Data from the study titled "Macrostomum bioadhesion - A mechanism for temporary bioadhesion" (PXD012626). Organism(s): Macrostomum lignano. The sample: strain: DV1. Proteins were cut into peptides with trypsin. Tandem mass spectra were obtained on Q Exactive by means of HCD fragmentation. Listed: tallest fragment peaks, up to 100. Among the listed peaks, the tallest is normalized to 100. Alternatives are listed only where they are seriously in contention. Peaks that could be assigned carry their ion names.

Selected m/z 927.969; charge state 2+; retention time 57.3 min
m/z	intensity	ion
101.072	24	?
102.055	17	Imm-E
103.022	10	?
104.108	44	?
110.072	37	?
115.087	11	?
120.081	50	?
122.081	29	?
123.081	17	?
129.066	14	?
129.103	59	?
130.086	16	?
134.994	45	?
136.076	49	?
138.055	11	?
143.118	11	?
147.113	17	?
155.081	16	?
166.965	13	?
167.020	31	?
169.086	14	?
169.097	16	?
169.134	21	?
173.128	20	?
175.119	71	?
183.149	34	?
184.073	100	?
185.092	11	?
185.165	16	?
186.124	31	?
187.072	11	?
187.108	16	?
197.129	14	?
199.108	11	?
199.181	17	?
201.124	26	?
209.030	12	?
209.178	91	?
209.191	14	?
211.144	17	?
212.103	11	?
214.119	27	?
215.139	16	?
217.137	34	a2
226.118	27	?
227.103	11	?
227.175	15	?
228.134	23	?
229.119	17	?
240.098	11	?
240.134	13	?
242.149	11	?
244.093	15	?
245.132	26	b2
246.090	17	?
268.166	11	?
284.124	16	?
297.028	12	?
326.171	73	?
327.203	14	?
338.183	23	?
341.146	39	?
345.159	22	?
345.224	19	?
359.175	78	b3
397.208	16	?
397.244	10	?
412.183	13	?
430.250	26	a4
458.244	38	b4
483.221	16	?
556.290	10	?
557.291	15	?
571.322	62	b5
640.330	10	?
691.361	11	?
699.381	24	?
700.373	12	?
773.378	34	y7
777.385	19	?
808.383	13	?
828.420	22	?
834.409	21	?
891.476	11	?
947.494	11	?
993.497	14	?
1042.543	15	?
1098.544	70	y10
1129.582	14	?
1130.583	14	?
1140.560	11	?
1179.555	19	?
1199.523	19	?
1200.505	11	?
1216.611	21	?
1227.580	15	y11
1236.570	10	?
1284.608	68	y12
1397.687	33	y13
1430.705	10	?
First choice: IMNVIGEPIDERGPIDS [fairly confident, 90%]
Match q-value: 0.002
Measured neutral mass: 1853.923 Da
Residues the ladder does not order: I1-M2, P8-D10, E11-S17